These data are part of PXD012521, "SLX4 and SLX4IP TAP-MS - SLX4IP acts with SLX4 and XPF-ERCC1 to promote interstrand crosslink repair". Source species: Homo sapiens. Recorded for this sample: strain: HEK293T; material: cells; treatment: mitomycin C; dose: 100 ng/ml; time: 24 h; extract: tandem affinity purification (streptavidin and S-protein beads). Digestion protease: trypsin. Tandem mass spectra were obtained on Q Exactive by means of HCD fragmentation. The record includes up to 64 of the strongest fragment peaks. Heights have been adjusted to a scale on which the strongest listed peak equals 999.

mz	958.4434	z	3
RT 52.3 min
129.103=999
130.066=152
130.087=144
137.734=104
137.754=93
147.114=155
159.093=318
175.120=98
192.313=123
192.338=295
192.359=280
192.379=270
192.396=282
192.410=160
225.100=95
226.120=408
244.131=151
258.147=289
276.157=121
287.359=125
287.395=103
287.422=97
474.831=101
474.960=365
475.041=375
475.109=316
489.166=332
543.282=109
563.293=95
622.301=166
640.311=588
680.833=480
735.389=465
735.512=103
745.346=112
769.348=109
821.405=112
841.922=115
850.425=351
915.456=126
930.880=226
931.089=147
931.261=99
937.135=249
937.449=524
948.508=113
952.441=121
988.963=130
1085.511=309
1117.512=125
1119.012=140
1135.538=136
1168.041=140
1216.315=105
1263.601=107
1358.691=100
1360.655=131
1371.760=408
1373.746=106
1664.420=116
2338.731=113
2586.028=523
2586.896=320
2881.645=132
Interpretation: (pyro)-QWDKVEEM(ox)EPLEPGRDEAATTWEK (confidence 0.90)
Modifications: cyclisation to pyroglutamate on the N-terminus and oxidation on M8; Calculated mass: 2872.2862 Da; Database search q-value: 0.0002; Observed mass: 2872.308 Da
Labelled peaks: 129.103 -> y1-H2O; 130.066 -> y2-NH3^2+; 130.087 -> y1-NH3; 147.114 -> y1; 159.093 -> immonium W; 226.120 -> internal AAT-H2O; 244.131 -> internal AAT; 258.147 -> y2-H2O; 276.157 -> y2; 563.293 -> y4; 622.301 -> b5-H2O; 640.311 -> b5; 680.833 -> y12^2+; 745.346 -> y13^2+; 769.348 -> b6; 841.922 -> y15-NH3^2+; 850.425 -> y15^2+; 952.441 -> parent-H2O^3+; 1085.511 -> y19-CH4SO^2+; 1117.512 -> y19^2+; 1263.601 -> y11; 1360.655 -> y12